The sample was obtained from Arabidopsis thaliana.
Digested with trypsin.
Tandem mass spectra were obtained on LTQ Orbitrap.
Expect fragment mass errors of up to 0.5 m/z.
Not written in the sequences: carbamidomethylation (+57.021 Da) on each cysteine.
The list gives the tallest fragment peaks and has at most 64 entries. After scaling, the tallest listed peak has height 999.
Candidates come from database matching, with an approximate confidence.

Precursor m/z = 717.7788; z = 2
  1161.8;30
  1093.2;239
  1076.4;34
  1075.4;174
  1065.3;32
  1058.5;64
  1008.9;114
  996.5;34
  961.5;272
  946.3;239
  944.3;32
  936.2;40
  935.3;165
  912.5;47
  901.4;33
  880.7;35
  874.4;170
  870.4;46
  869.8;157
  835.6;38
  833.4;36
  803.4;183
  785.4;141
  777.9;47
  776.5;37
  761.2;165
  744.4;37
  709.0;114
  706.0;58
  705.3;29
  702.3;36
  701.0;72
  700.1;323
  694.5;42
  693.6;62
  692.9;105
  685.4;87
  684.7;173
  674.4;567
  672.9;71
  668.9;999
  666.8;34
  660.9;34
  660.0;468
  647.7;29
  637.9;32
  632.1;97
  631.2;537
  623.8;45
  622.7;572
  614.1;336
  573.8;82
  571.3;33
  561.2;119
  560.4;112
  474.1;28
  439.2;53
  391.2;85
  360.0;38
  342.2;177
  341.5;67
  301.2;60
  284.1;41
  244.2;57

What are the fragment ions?
ion	m/z
y2-H3PO4	244.2
y2 or b2-H2O	342.2
b2	360.0
y3-H3PO4	391.2
b3	474.1
y4	560.4
b4	561.2
b5-H2O	614.1
y10++	631.2
prec-H3PO4++	668.9
y5	674.4
y6-H3PO4	705.3
prec-H2O++	709.0
b6-NH3	744.4
b6	761.2
y7-H3PO4	776.5
y6-H2O	785.4
y6	803.4
y7	874.4
b8	946.3
y8	961.5
y9-NH3	1058.5
y9	1075.4

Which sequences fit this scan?
1. (+42.01)-MWNSAENAFS(+79.97)R, probability 0.99